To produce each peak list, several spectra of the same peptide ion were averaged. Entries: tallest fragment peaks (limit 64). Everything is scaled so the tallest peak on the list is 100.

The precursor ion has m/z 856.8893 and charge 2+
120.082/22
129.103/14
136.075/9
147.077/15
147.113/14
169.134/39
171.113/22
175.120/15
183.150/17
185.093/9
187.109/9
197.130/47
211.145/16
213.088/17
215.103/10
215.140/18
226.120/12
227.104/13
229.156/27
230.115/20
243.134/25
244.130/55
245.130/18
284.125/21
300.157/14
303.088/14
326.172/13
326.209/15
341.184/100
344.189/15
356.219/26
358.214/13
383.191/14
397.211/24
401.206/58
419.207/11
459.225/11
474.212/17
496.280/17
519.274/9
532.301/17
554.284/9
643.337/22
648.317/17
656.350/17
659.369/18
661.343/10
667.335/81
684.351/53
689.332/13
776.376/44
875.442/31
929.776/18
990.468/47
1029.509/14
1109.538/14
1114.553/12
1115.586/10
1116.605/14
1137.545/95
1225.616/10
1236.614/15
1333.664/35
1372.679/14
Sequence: LGEPVFDVQEC(+79.97)QIR (confidence 90%)
Elemental formula: C71H114N19O26PS
Species: Escherichia coli
Fragment annotation:
120.082/22 imm. F
129.103/14 ?
136.075/9 ?
147.077/15 ?
147.113/14 ?
169.134/39 ?
171.113/22 b2
175.120/15 y1
183.150/17 ?
185.093/9 ?
187.109/9 ?
197.130/47 ?
211.145/16 ?
213.088/17 ?
215.103/10 ?
215.140/18 ?
226.120/12 ?
227.104/13 ?
229.156/27 ?
230.115/20 ?
243.134/25 ?
244.130/55 ?
245.130/18 ?
284.125/21 ?
300.157/14 b3
303.088/14 ?
326.172/13 ?
326.209/15 ?
341.184/100 ?
344.189/15 ?
356.219/26 ?
358.214/13 ?
383.191/14 ?
397.211/24 b4
401.206/58 ?
419.207/11 ?
459.225/11 ?
474.212/17 ?
496.280/17 b5
519.274/9 ?
532.301/17 ?
554.284/9 ?
643.337/22 ?
648.317/17 ?
656.350/17 ?
659.369/18 ?
661.343/10 ?
667.335/81 ?
684.351/53 ?
689.332/13 ?
776.376/44 ?
875.442/31 ?
929.776/18 ?
990.468/47 ?
1029.509/14 ?
1109.538/14 ?
1114.553/12 b10
1115.586/10 ?
1116.605/14 ?
1137.545/95 ?
1225.616/10 ?
1236.614/15 ?
1333.664/35 ?
1372.679/14 ?

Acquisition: The sample under study is from Escherichia coli. Peptides were fragmented with HCD.